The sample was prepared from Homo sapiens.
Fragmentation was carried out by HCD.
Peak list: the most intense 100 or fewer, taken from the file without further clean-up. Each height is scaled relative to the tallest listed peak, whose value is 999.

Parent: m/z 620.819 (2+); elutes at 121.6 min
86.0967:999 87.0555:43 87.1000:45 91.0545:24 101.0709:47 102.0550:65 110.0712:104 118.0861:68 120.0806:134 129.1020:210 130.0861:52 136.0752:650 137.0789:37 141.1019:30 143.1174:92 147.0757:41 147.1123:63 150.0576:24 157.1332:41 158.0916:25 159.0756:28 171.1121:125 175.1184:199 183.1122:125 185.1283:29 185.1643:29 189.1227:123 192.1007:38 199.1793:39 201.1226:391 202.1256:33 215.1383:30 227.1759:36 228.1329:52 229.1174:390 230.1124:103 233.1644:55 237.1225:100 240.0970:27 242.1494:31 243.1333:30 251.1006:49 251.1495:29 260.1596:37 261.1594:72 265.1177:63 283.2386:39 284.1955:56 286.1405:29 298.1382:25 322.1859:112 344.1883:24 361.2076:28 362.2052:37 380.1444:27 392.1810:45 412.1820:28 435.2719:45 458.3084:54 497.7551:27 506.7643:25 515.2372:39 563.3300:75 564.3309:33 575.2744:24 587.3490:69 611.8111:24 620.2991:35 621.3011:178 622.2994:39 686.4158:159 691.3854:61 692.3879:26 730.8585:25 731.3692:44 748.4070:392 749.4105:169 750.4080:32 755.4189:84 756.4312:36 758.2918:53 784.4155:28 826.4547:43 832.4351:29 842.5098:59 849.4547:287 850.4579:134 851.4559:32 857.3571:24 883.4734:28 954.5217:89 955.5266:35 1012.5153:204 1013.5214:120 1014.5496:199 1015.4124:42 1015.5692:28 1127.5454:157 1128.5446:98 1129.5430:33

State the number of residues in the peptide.
It has 10 residues.

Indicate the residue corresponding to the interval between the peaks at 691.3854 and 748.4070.
A gap of 57.0216 fits glycine (G), residue mass 57.0215.

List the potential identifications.
IDYTGQQLFR (99%)

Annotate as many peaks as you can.
175.1184	y1
322.1859	y2
435.2719	y3
563.3300	y4
691.3854	y5
748.4070	y6
849.4547	y7
1012.5153	y8
506.7643	y8²⁺
1127.5454	y9
229.1174	b2
392.1810	b3
158.0916	y1-NH3
832.4351	y7-NH3
497.7551	y8-H2O²⁺
201.1226	a2
611.8111	prec-H2O²⁺
159.0756	internal TG
233.1644	internal LF-CO
237.1225	internal YT-CO
242.1494	internal QL
261.1594	internal LF
265.1177	internal YT
380.1444	internal DYT
86.0967	imm L/I
101.0709	imm Q
120.0806	imm F
136.0752	imm Y
87.1000	imm L/I 13C
137.0789	imm Y 13C
202.1256	a2 13C
564.3309	y4 13C
692.3879	y5 13C
749.4105	y6 13C
750.4080	y6 13C2
850.4579	y7 13C
851.4559	y7 13C2
1013.5214	y8 13C
1128.5446	y9 13C
1129.5430	y9 13C2

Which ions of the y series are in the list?
y1, y2, y3, y4, y5, y6, y7, y8 and y9.

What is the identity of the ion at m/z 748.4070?
mz=748.4070; ion=y6; description=the last 6 residues (GQQLFR), charge 1+

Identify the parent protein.
NADH dehydrogenase [ubiquinone] 1 alpha subcomplex subunit 8 (NDUFA8, P51970), residues 89 to 98.